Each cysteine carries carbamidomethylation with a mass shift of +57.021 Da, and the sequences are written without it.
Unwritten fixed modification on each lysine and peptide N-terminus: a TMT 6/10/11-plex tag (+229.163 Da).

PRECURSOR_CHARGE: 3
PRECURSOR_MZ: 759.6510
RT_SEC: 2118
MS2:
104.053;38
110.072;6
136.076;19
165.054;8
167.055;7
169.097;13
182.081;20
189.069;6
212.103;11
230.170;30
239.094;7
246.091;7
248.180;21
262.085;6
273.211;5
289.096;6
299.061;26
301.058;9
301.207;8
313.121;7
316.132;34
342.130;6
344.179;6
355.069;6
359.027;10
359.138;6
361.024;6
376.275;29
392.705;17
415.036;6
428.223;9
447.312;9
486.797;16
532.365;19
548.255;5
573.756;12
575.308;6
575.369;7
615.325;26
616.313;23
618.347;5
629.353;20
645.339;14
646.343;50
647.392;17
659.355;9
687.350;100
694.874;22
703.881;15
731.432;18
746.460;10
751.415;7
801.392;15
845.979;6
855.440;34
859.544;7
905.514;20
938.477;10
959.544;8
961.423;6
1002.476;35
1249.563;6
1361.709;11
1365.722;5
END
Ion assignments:
mz,ion
687.350,b5
104.053,M immonium
1002.476,b8
316.132,PAM(ox) internal
855.440,b7
230.170,tag ion
616.313,b4
182.081,y1
136.076,Y immonium
212.103,PGG internal
938.477,b8-64
659.355,a5
246.091,GGM internal
313.121,y2
262.085,GGM(ox) internal
359.138,M(ox)PGG internal
Leading candidate: EEGAAPAM(ox)PGGM(ox)GGMGGMGGMY (30%); alternatively EEGAAPAM(ox)PGGMGGMGGM(ox)GGMY (25%); alternatively EEGAAPAM(ox)PGGMGGM(ox)GGMGGMY (25%)
The fragments leave the site open.
Species: Oceanidesulfovibrio marinus; Measured neutral mass: 2275.931 Da

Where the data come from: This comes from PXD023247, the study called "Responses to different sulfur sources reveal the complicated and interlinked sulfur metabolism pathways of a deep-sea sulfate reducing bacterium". Sample source (organism): Oceanidesulfovibrio marinus. Cells lysed by sonication in 8 M urea; reduced, alkylated, trypsin digested; TMT labelled, pooled; high-pH reverse-phase fractionation; nanoLC-MS/MS on Q Exactive Plus, NSI positive mode, data-dependent acquisition. The digestion used trypsin. Acquisition details: instrument Q Exactive Plus, fragmentation HCD.